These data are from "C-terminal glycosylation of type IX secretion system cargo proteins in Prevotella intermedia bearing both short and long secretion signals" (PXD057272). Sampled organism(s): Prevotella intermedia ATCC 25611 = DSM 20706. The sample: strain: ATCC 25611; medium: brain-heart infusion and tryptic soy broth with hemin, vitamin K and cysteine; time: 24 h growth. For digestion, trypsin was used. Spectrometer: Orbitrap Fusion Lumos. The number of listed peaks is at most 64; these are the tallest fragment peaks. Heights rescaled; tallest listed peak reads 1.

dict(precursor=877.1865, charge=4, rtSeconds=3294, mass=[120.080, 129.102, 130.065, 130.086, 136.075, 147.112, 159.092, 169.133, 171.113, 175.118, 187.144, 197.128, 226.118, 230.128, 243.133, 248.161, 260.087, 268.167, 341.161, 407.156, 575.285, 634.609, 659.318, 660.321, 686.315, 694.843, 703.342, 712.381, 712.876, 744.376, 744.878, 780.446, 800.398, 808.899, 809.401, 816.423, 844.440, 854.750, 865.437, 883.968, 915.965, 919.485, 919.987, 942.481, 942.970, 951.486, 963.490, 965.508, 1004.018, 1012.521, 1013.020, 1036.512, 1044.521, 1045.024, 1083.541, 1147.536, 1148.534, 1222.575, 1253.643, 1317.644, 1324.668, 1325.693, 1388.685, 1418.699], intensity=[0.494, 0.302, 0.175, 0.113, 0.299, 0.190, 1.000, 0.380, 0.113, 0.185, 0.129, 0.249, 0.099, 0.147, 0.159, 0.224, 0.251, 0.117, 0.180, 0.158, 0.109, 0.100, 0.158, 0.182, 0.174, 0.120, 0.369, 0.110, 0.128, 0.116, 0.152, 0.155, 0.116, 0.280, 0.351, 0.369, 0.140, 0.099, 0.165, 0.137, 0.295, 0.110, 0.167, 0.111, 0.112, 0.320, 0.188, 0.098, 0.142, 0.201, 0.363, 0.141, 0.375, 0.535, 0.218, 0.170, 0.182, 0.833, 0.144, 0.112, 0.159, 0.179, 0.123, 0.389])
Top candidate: IPSYNQLFSGDPVWATLEVAGLGMDGRHM[+15.9949]VTK (85%); alternatively IPSYNQLFSGDPVWATLEVAGLGM[+15.9949]DGRHMVTK (10%)
Too few site-determining ions to place the modification firmly.
Precursor error: -0.0 ppm
Bond coverage: 18 of 31
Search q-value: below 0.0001
Measured neutral mass: 3504.717 Da
Order not shown by the fragments: I1-N5, S9-G10, P12-V13, G21-L22, G23-D25, G26-V30
Identified fragments under the best match: 147.112 [y1], 248.161 [y2], 844.440 [y7], 1147.536 [y10], 1317.644 [y12], 659.318 [y12(2+)], 1388.685 [y13], 694.843 [y13(2+)], 744.376 [y14(2+)], 808.899 [y15(2+)], 865.437 [y16(2+)], 915.965 [y17(2+)], 951.486 [y18(2+)], 1044.521 [y19(2+)], 800.398 [y22(3+)], 575.285 [b5], 703.342 [b6], 816.423 [b7], 963.490 [b8], 1222.575 [b11], 1418.699 [b13], 129.102 [y1-18], 130.086 [y1-17], 780.446 [y7-64], 1083.541 [y10-64], 1253.643 [y12-64], 712.381 [y14-64(2+)], 883.968 [y17-64(2+)], 919.485 [y18-64(2+)], 942.481 [y18-18(2+)], 942.970 [y18-17(2+)], 1012.521 [y19-64(2+)], 686.315 [b6-17], 169.133 [int(PV-28)], 171.113 [int(VA)], 197.128 [int(PV)], 243.133 [int(LE)], 260.087 [int(SGD)], 407.156 [int(FSGD)], 120.080 [Imm-F], 136.075 [Imm-Y], 159.092 [Imm-W], 712.876 [y14-64(2+) 13C], 744.878 [y14(2+) 13C], 809.401 [y15(2+) 13C], 919.987 [y18-64(2+) 13C], 1013.020 [y19-64(2+) 13C], 1045.024 [y19(2+) 13C], 1148.534 [y10 13C]